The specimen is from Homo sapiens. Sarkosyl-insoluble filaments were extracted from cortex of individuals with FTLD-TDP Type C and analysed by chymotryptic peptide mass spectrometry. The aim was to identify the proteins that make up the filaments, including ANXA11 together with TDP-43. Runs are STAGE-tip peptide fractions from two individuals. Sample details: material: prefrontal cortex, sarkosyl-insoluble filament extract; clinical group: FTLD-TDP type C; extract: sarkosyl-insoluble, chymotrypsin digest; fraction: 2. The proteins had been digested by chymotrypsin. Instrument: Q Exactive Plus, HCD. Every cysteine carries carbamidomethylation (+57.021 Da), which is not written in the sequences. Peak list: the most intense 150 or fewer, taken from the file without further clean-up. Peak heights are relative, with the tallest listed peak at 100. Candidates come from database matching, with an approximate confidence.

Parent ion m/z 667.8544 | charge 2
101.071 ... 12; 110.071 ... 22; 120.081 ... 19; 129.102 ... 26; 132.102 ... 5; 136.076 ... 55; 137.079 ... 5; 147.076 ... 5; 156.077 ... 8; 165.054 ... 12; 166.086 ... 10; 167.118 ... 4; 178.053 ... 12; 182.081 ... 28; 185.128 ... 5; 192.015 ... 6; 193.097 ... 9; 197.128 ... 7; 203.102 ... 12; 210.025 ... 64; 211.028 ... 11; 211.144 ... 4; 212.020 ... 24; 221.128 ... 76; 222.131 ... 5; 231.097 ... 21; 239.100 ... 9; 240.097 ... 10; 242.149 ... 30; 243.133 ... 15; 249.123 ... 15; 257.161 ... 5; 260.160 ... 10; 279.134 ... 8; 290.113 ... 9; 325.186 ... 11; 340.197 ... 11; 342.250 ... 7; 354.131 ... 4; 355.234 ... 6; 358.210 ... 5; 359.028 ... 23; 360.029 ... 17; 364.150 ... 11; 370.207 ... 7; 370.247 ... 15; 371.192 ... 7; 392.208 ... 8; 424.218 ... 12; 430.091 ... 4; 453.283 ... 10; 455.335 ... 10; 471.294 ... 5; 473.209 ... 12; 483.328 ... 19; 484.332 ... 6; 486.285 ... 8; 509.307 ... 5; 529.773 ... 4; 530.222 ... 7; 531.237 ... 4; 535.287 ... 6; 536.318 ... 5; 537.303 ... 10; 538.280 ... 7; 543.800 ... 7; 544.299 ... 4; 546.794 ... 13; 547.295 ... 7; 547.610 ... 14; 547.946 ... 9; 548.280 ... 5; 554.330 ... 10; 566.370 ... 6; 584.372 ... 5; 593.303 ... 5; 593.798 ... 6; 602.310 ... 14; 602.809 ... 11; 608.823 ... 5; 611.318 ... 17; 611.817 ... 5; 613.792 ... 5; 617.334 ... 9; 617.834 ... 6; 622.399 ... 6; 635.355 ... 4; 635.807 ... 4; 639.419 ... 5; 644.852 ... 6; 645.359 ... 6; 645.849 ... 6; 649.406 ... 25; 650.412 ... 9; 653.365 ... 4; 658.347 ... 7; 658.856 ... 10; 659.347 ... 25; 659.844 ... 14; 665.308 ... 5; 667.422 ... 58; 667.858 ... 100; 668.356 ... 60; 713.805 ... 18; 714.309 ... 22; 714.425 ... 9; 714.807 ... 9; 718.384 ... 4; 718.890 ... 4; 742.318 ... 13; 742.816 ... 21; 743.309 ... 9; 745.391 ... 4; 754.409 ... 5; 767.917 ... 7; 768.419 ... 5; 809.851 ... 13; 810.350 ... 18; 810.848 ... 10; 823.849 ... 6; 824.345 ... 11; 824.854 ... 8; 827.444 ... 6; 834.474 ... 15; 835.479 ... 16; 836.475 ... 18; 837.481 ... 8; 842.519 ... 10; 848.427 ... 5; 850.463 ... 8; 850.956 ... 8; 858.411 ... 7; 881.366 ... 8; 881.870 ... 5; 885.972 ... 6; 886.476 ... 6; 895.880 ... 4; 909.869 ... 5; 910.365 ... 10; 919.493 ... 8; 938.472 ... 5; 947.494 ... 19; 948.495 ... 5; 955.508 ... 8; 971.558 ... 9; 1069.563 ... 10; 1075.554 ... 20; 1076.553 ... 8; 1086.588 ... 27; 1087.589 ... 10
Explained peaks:
y1 +L 132.102
y2 +Q 260.160
y6 714.425
y7 +K 842.519
y8 +E 971.558
y8^2 486.285
y9 +D 1086.588
y9^2 543.800
y10^2 +F 617.334
b2 +TF 249.123
b3 +D 364.150
b7 848.427
b8 +V 947.494
b9 +Q 1075.554
b9^2 538.280
b10^2 +Q 602.310
y2-H2O 242.149
y2-NH3 243.133
y3-H2O 370.207
y3-NH3 371.192
y9-NH3 1069.563
y9-NH3^2 535.287
y10-NH3^2 608.823
b9-NH3^2 529.773
b10-H2O^2 593.303
b10-NH3^2 593.798
a2 221.128
a8 919.493
precursor-H2O^2 658.856
precursor-NH3^2 659.347
precursor^2 667.858
imm Q 101.071
imm F 120.081
a2 isotope 222.131
y9^2 isotope 544.299
b10^2 isotope 602.809
y10^2 isotope 617.834
precursor-NH3^2 isotope 659.844
precursor^2 isotope 668.356
b8 isotope 948.495
b9 isotope 1076.553
y9 isotope 1087.589
Match: TFDEKRAVQQL
Confidence: 99%
Modified residues: none
Precursor mass error: -3.6 ppm
Share of listed intensity explained: 36%
Species: Homo sapiens
Measured neutral mass: 1333.694 Da